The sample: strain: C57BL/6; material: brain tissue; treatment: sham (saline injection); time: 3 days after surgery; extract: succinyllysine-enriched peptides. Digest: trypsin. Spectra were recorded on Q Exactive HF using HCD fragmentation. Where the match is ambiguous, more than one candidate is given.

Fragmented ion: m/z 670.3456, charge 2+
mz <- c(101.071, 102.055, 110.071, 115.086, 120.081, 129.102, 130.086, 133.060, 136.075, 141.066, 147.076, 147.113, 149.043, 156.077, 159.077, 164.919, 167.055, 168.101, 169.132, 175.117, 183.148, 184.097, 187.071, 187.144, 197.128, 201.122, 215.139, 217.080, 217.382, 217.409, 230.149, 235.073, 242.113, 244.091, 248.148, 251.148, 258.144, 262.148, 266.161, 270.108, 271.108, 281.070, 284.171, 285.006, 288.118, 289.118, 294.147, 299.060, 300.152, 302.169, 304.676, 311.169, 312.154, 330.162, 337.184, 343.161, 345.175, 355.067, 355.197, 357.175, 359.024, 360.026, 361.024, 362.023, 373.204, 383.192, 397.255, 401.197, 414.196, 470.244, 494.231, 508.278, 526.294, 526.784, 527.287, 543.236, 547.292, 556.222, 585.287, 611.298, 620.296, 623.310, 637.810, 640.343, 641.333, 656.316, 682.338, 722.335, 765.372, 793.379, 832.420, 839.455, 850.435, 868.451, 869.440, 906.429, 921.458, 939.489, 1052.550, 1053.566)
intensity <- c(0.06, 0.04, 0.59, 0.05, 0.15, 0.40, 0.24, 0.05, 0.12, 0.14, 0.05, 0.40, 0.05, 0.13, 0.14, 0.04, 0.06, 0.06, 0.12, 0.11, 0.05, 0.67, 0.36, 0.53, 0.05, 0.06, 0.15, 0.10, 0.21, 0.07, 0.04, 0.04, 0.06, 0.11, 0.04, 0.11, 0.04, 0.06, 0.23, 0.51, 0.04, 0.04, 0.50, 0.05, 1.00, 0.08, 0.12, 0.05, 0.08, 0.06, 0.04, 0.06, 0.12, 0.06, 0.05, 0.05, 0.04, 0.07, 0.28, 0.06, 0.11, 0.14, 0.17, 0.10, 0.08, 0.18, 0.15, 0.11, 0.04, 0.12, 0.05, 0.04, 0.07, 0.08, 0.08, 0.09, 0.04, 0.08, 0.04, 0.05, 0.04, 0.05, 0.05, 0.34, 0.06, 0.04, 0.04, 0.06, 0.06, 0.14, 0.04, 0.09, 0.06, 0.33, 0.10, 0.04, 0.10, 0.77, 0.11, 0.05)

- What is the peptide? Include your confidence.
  {"ADTIAK[+100.0160]NELHK": "secure"}

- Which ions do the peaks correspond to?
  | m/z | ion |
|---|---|
| 102.055 | Imm-E |
| 110.071 | Imm-H |
| 129.102 | y1-18 |
| 130.086 | y1-17 |
| 147.113 | y1 |
| 159.077 | a2 |
| 187.071 | b2 |
| 187.144 | internal TI-28 |
| 197.128 | internal TI-18 |
| 215.139 | internal TI |
| 217.080 | internal DT |
| 244.091 | internal NE |
| 251.148 | internal LH |
| 266.161 | y2-18 |
| 270.108 | b3-18 |
| 284.171 | y2 |
| 288.118 | b3 |
| 300.152 | internal AK[+100.0160] |
| 312.154 | internal DTI-18 |
| 330.162 | internal DTI |
| 343.161 | internal K[+100.0160]N |
| 357.175 | internal NEL |
| 383.192 | b4-18 |
| 397.255 | y3 |
| 401.197 | b4 |
| 414.196 | internal AK[+100.0160]N |
| 470.244 | y7^2 |
| 494.231 | internal NELH |
| 508.278 | y4-18 |
| 526.294 | y4 |
| 526.784 | y8^2 |
| 527.287 | y8^2 isotope |
| 543.236 | internal AK[+100.0160]NE |
| 585.287 | internal K[+100.0160]NEL |
| 623.310 | y5-17 |
| 640.343 | y5 |
| 682.338 | b6-18 |
| 850.435 | y6-18 |
| 868.451 | y6 |
| 939.489 | y7 |

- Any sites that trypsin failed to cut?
  None were missed.

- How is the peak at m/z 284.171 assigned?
  The identity of the m/z 284.171 peak is y2: the last 2 residues (HK), charge 1+.

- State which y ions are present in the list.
  y1, y2, y3, y4, y5, y6, y7 and y8.

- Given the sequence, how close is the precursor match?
  m/z calculated: 670.3462. Resulting error: -1.0 ppm.